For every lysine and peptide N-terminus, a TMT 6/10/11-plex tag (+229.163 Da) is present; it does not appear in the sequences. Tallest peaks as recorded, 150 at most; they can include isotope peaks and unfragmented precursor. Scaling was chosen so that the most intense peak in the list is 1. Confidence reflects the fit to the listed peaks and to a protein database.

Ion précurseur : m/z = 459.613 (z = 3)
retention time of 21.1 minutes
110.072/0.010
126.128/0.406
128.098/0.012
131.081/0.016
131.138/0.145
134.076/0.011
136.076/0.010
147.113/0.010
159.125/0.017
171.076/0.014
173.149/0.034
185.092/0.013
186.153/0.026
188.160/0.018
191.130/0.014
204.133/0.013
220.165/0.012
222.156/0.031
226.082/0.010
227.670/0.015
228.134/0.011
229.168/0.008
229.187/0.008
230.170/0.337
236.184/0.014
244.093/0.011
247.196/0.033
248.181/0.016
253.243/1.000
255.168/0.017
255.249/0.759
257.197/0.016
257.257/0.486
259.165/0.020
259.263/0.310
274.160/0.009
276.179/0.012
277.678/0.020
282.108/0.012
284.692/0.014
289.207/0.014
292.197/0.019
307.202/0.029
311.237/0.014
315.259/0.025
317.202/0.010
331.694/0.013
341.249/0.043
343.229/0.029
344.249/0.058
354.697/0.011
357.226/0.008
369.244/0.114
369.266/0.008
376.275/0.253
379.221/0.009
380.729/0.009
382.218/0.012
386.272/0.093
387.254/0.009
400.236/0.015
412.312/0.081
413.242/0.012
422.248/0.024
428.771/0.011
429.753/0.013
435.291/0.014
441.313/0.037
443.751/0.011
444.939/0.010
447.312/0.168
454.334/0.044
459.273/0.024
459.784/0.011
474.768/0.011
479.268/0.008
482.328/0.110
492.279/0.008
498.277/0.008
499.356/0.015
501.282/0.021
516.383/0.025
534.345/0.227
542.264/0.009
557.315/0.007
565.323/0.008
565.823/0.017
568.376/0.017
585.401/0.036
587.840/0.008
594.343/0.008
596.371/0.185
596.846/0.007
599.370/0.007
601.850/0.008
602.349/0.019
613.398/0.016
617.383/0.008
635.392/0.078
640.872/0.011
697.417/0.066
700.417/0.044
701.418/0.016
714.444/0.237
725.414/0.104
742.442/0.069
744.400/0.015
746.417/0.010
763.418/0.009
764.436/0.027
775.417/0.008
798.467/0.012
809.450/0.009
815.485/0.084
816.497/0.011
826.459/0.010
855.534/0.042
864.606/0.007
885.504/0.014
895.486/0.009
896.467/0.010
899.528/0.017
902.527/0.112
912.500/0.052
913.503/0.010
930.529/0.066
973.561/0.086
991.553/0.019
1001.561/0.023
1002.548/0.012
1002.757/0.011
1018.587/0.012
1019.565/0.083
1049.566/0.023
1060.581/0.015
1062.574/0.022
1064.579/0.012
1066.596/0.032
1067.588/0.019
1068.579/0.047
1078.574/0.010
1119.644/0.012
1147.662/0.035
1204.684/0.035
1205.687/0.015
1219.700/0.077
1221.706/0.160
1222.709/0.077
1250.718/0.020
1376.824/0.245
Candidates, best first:
1. RINETSAK, probability 99%
Chemical formula: C53[13C]8H107N15[15N]2O18 | Share of listed intensity explained: 39% | Bonds covered: 7 of 7 | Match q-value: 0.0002 | Precursor neutral mass: 1375.817 Da
What each peak is: 126.128 reporter | 230.170 intact tag | 376.275 y1+ | 1376.824 p+ | 714.444 a4+ | 534.345 y3+ | 596.371 b3-NH3+ | 447.312 y2+ | 131.138 reporter | 902.527 a6+ | 482.328 b2-NH3+ | 725.414 b4-NH3+ | 386.272 b1+ | 973.561 a7+ | 635.392 y4+ | 742.442 b4+ | 930.529 b6+ | 585.401 a3+ | 307.202 b3++ | 764.436 y5+ | 422.248 b5++ | 1001.561 b7+ | 501.282 b7++ | 259.165 y3-NH3++ | 991.553 y7+ | 613.398 b3+ | 499.356 b2+ | 413.242 b5-H2O++ | 826.459 b5-NH3+ | 746.417 y5-H2O+ | 492.279 b7-H2O++ | 617.383 y4-H2O+

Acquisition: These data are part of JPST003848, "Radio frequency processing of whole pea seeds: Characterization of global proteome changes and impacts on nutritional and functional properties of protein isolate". The biological source of the sample is Lathyrus oleraceus subsp. oleraceus. Recorded for this sample: material: seed protein isolate. Enzymatic digestion was performed using trypsin. The mass spectrometer was Q Exactive.